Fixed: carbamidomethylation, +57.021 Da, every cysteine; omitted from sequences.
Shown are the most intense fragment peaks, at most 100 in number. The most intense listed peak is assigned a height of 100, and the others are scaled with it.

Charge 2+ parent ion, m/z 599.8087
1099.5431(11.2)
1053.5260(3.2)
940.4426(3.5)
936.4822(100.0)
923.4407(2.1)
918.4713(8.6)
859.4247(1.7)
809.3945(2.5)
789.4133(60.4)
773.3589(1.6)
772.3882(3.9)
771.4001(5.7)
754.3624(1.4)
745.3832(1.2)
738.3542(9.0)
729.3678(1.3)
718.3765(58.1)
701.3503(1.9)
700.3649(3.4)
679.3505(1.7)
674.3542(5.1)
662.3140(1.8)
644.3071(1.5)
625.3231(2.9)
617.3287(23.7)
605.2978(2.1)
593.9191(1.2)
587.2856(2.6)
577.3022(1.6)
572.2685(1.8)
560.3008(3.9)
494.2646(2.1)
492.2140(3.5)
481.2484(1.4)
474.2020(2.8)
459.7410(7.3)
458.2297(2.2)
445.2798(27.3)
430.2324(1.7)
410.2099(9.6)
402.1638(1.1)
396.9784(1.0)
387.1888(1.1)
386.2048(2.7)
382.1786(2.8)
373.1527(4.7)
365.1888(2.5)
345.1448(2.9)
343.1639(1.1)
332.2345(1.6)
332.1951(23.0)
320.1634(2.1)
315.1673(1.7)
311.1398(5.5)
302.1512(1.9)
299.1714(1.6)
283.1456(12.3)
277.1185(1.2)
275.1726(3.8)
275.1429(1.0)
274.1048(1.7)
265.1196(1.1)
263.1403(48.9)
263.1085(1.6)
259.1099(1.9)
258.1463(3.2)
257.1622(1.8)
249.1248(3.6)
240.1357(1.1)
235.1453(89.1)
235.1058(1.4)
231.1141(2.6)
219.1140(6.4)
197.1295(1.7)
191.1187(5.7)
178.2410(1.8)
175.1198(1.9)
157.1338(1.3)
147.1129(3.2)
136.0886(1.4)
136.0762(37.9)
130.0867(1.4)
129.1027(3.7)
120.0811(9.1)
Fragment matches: 120.0811 [imm(F)] | 129.1027 [y1-H2O] | 130.0867 [y1-NH3] | 136.0762 [imm(Y)] | 147.1129 [y1] | 191.1187 [internal FA-CO] | 219.1140 [internal FA] | 235.1453 [a2] | 257.1622 [y2-H2O] | 258.1463 [y2-NH3] | 263.1403 [b2] | 274.1048 [internal TGD] | 275.1726 [y2] | 283.1456 [internal YF-CO] | 299.1714 [internal IGQ] | 302.1512 [internal FAT-H2O] | 311.1398 [internal YF] | 315.1673 [y3-NH3] | 320.1634 [internal FAT] | 332.1951 [y3] | 343.1639 [internal GDIG] | 345.1448 [internal ATGD] | 382.1786 [internal YFA] | 386.2048 [y8-H2O++] | 387.1888 [internal TGDI] | 410.2099 [b3] | 445.2798 [y4] | 459.7410 [y9-H2O++] | 481.2484 [b4] | 560.3008 [y5] | 617.3287 [y6] | 700.3649 [y7-H2O] | 701.3503 [y7-NH3] | 718.3765 [y7] | 771.4001 [y8-H2O] | 772.3882 [y8-NH3] | 789.4133 [y8] | 918.4713 [y9-H2O] | 936.4822 [y9] | 1099.5431 [y10]
Rank 1: VYFATGDIGQK - 99%
Modified residues: none
Elemental formula: C55H83N13O17
Precursor mass error: -0.1 ppm
Explained intensity: 86%
Neutral mass: 1197.603 Da
Stretches of unproven order: none

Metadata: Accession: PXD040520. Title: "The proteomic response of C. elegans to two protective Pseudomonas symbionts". Sampled organism(s): Caenorhabditis elegans. The peptides come from proteins digested with trypsin. Setup: Orbitrap Fusion Lumos, HCD.